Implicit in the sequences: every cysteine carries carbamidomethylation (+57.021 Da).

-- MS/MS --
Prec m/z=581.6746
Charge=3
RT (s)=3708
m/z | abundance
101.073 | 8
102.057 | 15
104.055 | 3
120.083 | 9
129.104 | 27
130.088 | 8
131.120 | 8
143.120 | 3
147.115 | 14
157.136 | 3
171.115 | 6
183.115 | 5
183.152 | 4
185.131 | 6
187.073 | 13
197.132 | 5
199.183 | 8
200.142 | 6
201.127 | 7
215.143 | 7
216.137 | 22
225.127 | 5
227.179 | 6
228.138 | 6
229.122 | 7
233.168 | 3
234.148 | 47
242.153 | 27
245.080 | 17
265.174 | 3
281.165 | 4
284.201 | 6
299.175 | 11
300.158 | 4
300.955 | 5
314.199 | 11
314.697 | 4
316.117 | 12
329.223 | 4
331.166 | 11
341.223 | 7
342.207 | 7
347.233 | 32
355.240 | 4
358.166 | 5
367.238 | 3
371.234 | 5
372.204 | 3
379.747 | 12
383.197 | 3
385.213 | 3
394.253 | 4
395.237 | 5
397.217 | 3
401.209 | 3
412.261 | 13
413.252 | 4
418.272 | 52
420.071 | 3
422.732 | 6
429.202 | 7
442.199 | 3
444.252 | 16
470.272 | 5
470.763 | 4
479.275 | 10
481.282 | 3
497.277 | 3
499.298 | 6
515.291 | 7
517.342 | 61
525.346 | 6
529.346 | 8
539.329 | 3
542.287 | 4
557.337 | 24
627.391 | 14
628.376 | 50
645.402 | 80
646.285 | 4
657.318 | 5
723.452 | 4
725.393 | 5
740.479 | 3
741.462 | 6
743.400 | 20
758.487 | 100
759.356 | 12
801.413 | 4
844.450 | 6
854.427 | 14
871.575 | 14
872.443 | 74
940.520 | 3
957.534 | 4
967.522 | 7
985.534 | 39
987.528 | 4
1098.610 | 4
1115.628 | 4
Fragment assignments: 147.12 (y1 +K); 234.15 (y2 +S); 347.23 (y3 +L); 418.27 (y4 +A); 517.34 (y5 +V); 645.40 (y6 +Q); 758.49 (y7 +L); 379.75 (y7^2); 871.58 (y8 +I); 216.14 (b2 +SK); 331.17 (b3 +D); 444.25 (b4 +L); 557.34 (b5 +I); 628.38 (b6 +A); 743.40 (b7 +D); 372.20 (b7^2); 872.44 (b8 +E); 985.53 (b9 +I); 1098.61 (b10 +L); 129.10 (y1-18); 130.09 (y1-17); 329.22 (y3-18); 201.13 (y4-17^2); 627.39 (y6-18); 314.20 (y6-18^2); 740.48 (y7-18); 741.46 (y7-17); 371.23 (y7-17^2); 539.33 (b5-18); 725.39 (b7-18); 967.52 (b9-18); 529.35 (a5); 844.45 (a8); 957.53 (a9); 143.12 (int. VA-28); 157.14 (int. IA-28); 171.12 (int. VA); 185.13 (int. IA); 187.07 (int. AD); 199.18 (int. LI-28); 200.14 (int. QV-28); 227.18 (int. LI); 228.14 (int. QV); 229.12 (int. DL); 242.15 (int. LQ); 245.08 (int. DE); 284.20 (int. VAL); 299.18 (int. QVA); 300.16 (int. IAD); 316.12 (int. ADE); 341.22 (int. LQV); 342.21 (int. DLI); 355.24 (int. ILQ); 358.17 (int. DEI); 412.26 (int. LQVA); 429.20 (int. IADE); 101.07 (immonium Q); 102.06 (immonium E)
Best match: SKDLIADEILQVALSK [very high, 99%]
Modified residues: none | Monoisotopic mass: 1741.9826 Da | Cleavages seen: 14 of 15 | Protein match: Coenzyme A biosynthesis bifunctional protein CoaBC (coaBC, A0AAW8RBM8) | Location: 383-398 | Precursor neutral mass: 1742.002 Da

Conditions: Recorded for this sample: material: bacterial cells; medium: meat simulation medium; time: exponential growth phase. Proteins were subjected to digestion with trypsin. The mass spectrometer used was Q Exactive HF-X, with HCD as the fragmentation method.